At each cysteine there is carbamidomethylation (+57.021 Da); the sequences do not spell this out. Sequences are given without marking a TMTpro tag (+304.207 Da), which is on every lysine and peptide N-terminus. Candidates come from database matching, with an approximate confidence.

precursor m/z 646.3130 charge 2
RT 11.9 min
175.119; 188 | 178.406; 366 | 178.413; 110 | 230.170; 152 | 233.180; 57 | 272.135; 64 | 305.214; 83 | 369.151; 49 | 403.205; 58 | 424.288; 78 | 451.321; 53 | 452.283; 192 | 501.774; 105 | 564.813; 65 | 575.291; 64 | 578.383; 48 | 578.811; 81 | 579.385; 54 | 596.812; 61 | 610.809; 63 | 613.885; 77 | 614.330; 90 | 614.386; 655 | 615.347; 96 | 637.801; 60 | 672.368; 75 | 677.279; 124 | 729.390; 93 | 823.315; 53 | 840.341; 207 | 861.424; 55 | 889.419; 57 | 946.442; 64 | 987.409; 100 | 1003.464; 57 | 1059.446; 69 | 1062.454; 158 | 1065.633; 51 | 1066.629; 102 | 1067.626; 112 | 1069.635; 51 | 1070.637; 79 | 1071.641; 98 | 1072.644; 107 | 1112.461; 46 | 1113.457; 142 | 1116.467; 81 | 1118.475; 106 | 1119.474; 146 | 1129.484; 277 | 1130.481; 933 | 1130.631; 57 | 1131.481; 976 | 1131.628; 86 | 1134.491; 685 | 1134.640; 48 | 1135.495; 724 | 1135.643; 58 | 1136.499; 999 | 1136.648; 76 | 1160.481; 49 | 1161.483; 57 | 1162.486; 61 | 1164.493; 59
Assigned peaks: y(1) (175.119), y(4) (403.205), y(7) (677.279), y(8) (840.341), b(1) (452.283), b(2) (615.347), b(3) (672.368), b(4) (729.390), b(5) (889.419), b(6) (946.442), b(7) (1003.464), y(2)-NH3 (272.135), y(8)-NH3 (823.315), a(1) (424.288), a(5) (861.424), parent-NH3++ (637.801), whole tag (305.214)
Proposed sequence: FYGGCGGNR
Confidence: probable, 90%
Competing matches: nothing close
Mods: only the fixed ones | Molecular formula: C49[13C]7H83N15[15N]2O16S | Calculated monoisotopic mass: 1290.6100 Da | Mass error: +1.1 ppm | Explained intensity: 16% | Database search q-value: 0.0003 | From protein: Amyloid-beta precursor protein (APP, P05067) | Specificity: one end was not made by the enzyme

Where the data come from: This one is from Homo sapiens. Recorded for this sample: strain: HCT116; material: cell lysate; extract: soluble fraction after 48-58 °C heat gradient; multiplexed treatments: water control, O-acetyl-ADP-ribose, ADP-ribose, nicotinamide, NAD, AMP (1 mM each). The proteins were cleaved with trypsin. For these measurements the instrument was Orbitrap Fusion Lumos and fragmentation was done by HCD.